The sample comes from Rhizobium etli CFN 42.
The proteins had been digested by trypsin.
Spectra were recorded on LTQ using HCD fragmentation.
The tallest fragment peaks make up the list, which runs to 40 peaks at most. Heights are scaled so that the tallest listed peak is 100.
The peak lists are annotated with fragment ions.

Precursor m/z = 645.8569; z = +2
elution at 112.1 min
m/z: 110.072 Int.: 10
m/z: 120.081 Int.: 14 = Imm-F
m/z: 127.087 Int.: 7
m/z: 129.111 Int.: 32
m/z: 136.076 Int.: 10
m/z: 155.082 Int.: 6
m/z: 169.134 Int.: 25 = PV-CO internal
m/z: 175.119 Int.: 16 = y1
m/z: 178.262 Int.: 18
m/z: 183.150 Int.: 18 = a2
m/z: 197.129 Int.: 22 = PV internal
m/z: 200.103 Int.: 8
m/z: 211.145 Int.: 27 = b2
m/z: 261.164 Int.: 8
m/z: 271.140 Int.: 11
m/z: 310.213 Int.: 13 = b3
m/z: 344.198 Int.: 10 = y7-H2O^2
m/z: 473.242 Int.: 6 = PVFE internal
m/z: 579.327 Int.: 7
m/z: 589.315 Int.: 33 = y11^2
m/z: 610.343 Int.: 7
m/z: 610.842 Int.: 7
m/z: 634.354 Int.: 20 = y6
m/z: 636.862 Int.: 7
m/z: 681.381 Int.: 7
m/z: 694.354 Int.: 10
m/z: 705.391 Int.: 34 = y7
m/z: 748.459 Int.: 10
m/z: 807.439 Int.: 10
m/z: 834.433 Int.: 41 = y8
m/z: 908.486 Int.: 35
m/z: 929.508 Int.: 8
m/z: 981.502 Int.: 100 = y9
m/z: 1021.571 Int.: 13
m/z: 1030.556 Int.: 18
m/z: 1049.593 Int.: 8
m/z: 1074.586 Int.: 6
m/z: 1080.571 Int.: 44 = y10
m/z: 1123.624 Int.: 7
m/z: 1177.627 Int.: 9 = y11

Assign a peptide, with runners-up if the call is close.
LPVFEASTGITR, firm